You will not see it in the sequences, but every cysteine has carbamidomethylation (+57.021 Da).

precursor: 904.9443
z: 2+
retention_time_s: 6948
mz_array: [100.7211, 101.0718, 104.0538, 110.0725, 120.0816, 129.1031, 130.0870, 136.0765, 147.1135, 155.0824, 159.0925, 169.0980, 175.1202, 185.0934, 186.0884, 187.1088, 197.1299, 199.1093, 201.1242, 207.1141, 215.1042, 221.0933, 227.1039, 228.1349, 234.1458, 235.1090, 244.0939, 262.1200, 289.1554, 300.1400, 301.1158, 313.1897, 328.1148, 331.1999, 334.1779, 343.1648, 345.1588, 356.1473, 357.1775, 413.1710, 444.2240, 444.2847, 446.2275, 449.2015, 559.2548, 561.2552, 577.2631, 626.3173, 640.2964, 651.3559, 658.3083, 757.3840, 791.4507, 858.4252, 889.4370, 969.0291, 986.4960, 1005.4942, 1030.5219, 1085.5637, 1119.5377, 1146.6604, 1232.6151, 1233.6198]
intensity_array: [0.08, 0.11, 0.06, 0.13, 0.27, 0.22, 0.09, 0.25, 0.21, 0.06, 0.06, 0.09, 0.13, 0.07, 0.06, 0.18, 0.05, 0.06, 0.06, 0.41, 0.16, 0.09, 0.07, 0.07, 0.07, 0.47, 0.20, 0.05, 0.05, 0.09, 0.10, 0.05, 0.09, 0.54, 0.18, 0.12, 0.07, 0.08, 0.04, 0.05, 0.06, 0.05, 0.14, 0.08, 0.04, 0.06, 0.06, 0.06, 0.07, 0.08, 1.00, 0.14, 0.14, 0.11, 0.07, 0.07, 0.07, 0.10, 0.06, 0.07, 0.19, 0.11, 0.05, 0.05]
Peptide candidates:
1. SFVDQINFTVPDDPSK, 0.99
Modified residues: none
Calculated mass: 1807.8628 Da
Share of listed intensity explained: 71%
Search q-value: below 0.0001
Source protein: Actin cytoskeleton-regulatory complex protein PAN1 (PAN1, Q5AHB1)
Organism: Candida albicans
Measured neutral mass: 1807.874 Da
Order not fixed by the main ion series: S1-F2
Matched peaks: 147.1135 y1 | 234.1458 y2 | 331.1999 y3 | 446.2275 y4 | 561.2552 y5 | 658.3083 y6 | 757.3840 y7 | 858.4252 y8 | 1005.4942 y9 | 1119.5377 y10 | 1232.6151 y11 | 235.1090 b2 | 334.1779 b3 | 449.2015 b4 | 577.2631 b5 | 129.1031 y1-H2O | 130.0870 y1-NH3 | 313.1897 y3-H2O | 640.2964 y6-H2O | 559.2548 b5-H2O | 207.1141 a2 | 185.0934 internal-PS | 187.1088 internal-VD-CO | 197.1299 internal-VP | 201.1242 internal-TV | 215.1042 internal-VD | 228.1349 internal-IN | 244.0939 internal-DQ | 262.1200 internal-NF | 328.1148 internal-PDD | 343.1648 internal-VDQ | 357.1775 internal-DQI | 101.0718 Q immonium | 120.0816 F immonium | 1233.6198 y11 13C

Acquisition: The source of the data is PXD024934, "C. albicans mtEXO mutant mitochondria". Organism: Candida albicans. Sample conditions: material: isolated mitochondria; extract: FASP trypsin digest. Digest: trypsin. These are HCD spectra acquired on LTQ Orbitrap Elite.